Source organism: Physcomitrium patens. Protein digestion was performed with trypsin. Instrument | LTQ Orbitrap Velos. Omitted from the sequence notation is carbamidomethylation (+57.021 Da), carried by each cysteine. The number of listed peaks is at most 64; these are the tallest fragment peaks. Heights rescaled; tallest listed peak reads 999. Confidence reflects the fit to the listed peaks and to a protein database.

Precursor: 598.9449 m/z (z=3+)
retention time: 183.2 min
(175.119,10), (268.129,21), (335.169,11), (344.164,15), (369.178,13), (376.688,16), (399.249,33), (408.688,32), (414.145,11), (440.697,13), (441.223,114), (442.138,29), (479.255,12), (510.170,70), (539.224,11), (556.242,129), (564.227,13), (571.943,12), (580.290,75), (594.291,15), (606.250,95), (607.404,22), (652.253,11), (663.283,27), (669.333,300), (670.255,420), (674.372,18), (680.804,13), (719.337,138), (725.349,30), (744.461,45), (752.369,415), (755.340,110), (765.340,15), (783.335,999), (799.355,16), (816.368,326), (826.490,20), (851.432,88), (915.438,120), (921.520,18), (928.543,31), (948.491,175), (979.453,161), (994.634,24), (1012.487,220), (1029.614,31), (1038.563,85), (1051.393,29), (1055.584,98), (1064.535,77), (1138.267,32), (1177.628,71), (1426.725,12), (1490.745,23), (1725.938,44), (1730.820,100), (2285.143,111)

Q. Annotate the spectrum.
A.
| m/z | ion |
|---|---|
| 175.119 | y1 |
| 441.223 | y3 |
| 556.242 | y4 |
| 669.333 | y5 |
| 335.169 | y5^2 |
| 816.368 | y6 |
| 408.688 | y6^2 |
| 915.438 | y7 |
| 1012.487 | y8 |
| 1490.745 | y12 |
| 442.138 | b3 |
| 670.255 | b5 |
| 783.335 | b6 |
| 440.697 | b7^2 |
| 979.453 | b8 |
| 539.224 | y4-NH3 |
| 752.369 | y6-CH4SO |
| 376.688 | y6-CH4SO^2 |
| 851.432 | y7-CH4SO |
| 948.491 | y8-CH4SO |
| 606.250 | b5-CH4SO |
| 719.337 | b6-CH4SO |
| 414.145 | a3 |
| 755.340 | a6 |
| 344.164 | internal PVM(ox) |

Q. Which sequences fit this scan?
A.
- (ac)-M(ox)DHLDIPVM(ox)IDHER	99%